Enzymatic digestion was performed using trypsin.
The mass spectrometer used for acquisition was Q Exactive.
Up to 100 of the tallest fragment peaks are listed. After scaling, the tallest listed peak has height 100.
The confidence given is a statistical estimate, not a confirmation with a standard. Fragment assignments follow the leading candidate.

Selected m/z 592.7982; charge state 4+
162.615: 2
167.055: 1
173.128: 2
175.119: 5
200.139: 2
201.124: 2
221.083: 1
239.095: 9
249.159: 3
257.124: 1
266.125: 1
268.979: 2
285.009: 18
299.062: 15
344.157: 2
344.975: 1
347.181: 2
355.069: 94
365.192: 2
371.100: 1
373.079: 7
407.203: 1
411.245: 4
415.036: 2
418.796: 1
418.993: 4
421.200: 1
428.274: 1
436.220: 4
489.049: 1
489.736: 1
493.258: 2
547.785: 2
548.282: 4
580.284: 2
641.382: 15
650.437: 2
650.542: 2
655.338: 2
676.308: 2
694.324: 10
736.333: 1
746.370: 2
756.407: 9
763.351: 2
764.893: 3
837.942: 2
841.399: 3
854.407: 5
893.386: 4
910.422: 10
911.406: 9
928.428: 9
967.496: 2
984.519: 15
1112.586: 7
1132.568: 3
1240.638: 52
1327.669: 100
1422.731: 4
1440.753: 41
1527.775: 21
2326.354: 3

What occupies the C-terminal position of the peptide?
The residue is arginine (R).

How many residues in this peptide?
It has 21 residues.

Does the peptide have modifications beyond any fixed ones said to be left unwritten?
No, none to report.

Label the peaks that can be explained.
1327.669 y12 | 1240.638 y11 | 1440.753 y13 | 1527.775 y14 | 984.519 y8 | 641.382 y5 | 694.324 b6 | 910.422 b8-H2O | 911.406 b8-NH3 | 928.428 b8 | 756.407 y6 | 1112.586 y9 | 175.119 y1 | 854.407 y7-NH3 | 1422.731 y13-H2O | 411.245 y3-NH3 | 436.220 y7++ | 548.282 y9-NH3++ | 841.399 b7 | 655.338 y12-H2O++ | 344.157 int(SGAQ) | 173.128 int(SL-CO) | 676.308 b6-H2O | 967.496 y8-NH3 | 580.284 b5 | 547.785 y9-H2O++ | 201.124 int(SL) | 200.139 a2 | 837.942 y15++ | 347.181 b3-H2O | 365.192 b3 | 493.258 b4 | 421.200 b7++ | 428.274 y3 | 257.124 int(GAQ) | 266.125 int(HQ)

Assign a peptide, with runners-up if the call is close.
{"NLHQSNFSLSGAQIDDNVPRR": 0.99}

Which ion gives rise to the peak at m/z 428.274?
m/z 428.274 corresponds to y3, i.e. the last 3 residues (PRR), charge 1+.

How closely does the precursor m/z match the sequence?
The calculated m/z comes out at 592.7993, for an error of -1.8 ppm.